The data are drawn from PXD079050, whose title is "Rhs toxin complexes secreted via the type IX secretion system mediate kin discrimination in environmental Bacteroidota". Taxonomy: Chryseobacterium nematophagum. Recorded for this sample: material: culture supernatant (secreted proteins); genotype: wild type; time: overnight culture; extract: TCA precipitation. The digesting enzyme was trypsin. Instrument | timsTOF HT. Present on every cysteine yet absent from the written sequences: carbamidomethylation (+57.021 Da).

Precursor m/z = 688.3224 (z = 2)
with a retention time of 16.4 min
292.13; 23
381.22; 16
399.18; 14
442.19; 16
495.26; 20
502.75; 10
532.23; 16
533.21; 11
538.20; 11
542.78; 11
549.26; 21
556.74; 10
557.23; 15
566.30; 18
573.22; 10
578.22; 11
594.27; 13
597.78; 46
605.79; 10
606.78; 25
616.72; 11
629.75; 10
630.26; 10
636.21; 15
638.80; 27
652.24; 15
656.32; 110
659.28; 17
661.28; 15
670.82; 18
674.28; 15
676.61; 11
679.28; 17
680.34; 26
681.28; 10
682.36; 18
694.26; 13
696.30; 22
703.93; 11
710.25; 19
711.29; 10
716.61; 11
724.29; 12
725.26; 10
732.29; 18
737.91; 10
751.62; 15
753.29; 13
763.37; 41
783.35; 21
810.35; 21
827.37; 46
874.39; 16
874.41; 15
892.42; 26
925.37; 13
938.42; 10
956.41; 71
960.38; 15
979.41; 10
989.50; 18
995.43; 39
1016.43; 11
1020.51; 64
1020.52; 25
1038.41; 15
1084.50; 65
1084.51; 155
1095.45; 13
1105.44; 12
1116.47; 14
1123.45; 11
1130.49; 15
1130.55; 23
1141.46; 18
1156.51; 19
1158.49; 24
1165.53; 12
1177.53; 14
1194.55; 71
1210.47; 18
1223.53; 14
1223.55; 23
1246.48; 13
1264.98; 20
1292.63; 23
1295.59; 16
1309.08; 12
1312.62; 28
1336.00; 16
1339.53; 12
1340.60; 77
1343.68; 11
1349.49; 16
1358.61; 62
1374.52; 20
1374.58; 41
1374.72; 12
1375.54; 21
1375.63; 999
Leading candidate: YQKEM(ox)NANYAK, 0.99
PTMs: oxidation on M5; Explained intensity: 58%; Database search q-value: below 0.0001; Source protein: Teneurin-like YD-shell domain-containing protein (D1632_10710, A0A3M7LBY0); Protein positions: 21-31; Taxon: Chryseobacterium nematophagum; Residues the ladder does not order: A10-K11
Annotated peaks: 381.22 y3 | 495.26 y4 | 566.30 y5 | 680.34 y6 | 827.37 y7 | 956.41 y8 | 1084.50 y9 | 606.78 y10(2+) | 292.13 b2 | 549.26 b4 | 696.30 b5 | 810.35 b6 | 995.43 b8 | 1158.49 b9 | 763.37 y7-CH4SO | 892.42 y8-CH4SO | 938.42 y8-H2O | 1020.51 y9-CH4SO | 1194.55 y10-H2O | 597.78 y10-H2O(2+) | 532.23 b4-NH3 | 679.28 b5-NH3 | 1141.46 b9-NH3 | 1165.53 b10-CH4SO | 1130.49 a9 | 656.32 precursor-CH4SO(2+) | 1375.63 precursor